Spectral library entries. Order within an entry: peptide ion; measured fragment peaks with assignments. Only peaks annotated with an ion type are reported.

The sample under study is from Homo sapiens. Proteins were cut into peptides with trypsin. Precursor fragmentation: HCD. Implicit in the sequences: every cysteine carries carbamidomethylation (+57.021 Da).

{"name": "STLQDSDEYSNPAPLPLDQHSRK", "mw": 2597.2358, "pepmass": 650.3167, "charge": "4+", "peak_mz": [101.071, 102.055, 110.072, 129.102, 130.086, 136.076, 141.102, 147.113, 161.092, 169.097, 171.076, 183.149, 185.056, 189.087, 202.082, 203.066, 211.144, 212.103, 242.149, 244.093, 245.076, 266.150, 284.160, 319.673, 326.171, 332.108, 357.176, 379.234, 385.698, 390.246, 430.230, 442.241, 447.135, 481.762, 490.767, 527.304, 545.258, 547.310, 595.835, 631.354, 655.363, 679.880, 770.389, 876.354, 883.475, 963.509, 980.527, 1093.612, 1190.664], "abundance": [57, 45, 98, 173, 42, 773, 219, 65, 80, 234, 80, 558, 43, 94, 70, 45, 207, 67, 107, 63, 72, 87, 139, 48, 124, 44, 56, 60, 39, 74, 39, 47, 41, 69, 1000, 60, 40, 82, 443, 104, 244, 183, 176, 68, 78, 50, 623, 45, 167], "annotation": ["Q immonium", "E immonium", "H immonium", "y1-H2O", "y1-NH3", "Y immonium", "int(PA-CO)", "y1", "a2", "int(PA)", "b2-H2O", "int(PL-CO)", "int(DS-H2O)", "b2", "int(SN)", "int(DS)", "int(PL)", "int(NP)", "int(LQ)", "int(QD)", "int(DE)", "int(PAP)", "b3-H2O", "y5-NH3^2+", "int(PLD)", "int(SDE)", "int(LQD)", "int(PAPL)", "y6^2+", "y3", "b4", "y7^2+", "int(DSDE)", "y8-H2O^2+", "y8^2+", "y4", "b5", "y9^2+", "y10^2+", "y11^2+", "y5", "y12^2+", "y6", "b8", "y7", "y8-NH3", "y8", "y9", "y10"]}
Certainty: firm, 99%

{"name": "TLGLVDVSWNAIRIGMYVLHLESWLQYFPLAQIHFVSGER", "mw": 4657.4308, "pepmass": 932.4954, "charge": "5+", "peak_mz": [110.072, 120.081, 136.076, 159.092, 187.144, 215.139, 272.161, 282.181, 357.250, 367.235, 385.246, 410.241, 416.209, 448.216, 484.314, 547.284, 572.298, 677.369, 694.352, 750.902, 831.412, 887.955, 896.460, 944.495, 953.014, 1072.555, 1143.586, 1154.081, 1210.625, 1256.668, 1279.152, 1353.729], "abundance": [71, 106, 156, 61, 1000, 320, 452, 49, 179, 48, 147, 78, 102, 96, 50, 101, 62, 401, 165, 191, 357, 93, 82, 157, 70, 130, 115, 84, 70, 95, 66, 400], "annotation": ["H immonium", "F immonium", "Y immonium", "W immonium", "a2", "b2", "b3", "int(PLA)", "a4", "b4-H2O", "b4", "int(PLAQ)", "y7^2+", "y4", "b5", "y5", "y10^2+", "y12^2+", "y6", "y13^2+", "y7", "y15-NH3^2+", "y15^2+", "y8", "y16^2+", "y9", "y10", "y19^2+", "y20^2+", "y11", "y21^2+", "y12"]}
Certainty: firm, 99%

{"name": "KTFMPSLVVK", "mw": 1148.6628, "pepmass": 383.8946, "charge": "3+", "peak_mz": [120.081, 129.102, 130.086, 147.113, 173.129, 185.163, 212.140, 213.161, 221.128, 228.170, 230.151, 246.180, 249.122, 280.166, 298.176, 300.192, 321.711, 345.250, 359.208, 377.219, 397.245, 458.333, 508.260, 545.365, 624.408, 642.418], "abundance": [537, 1000, 593, 790, 104, 125, 176, 156, 563, 167, 127, 977, 150, 255, 259, 261, 121, 792, 238, 788, 517, 461, 494, 477, 645, 877], "annotation": ["F immonium", "y1-H2O", "y1-NH3", "y1", "y3^2+", "int(LV-CO)", "b2-H2O", "int(LV)", "int(TF-CO)", "y2-H2O", "b2", "y2", "int(TF)", "int(PSL-H2O)", "int(PSL)", "int(SLV)", "y6^2+", "y3", "b3-H2O", "b3", "int(PSLV)", "y4", "b4", "y5", "y6-H2O", "y6"]}
Certainty: firm, 99%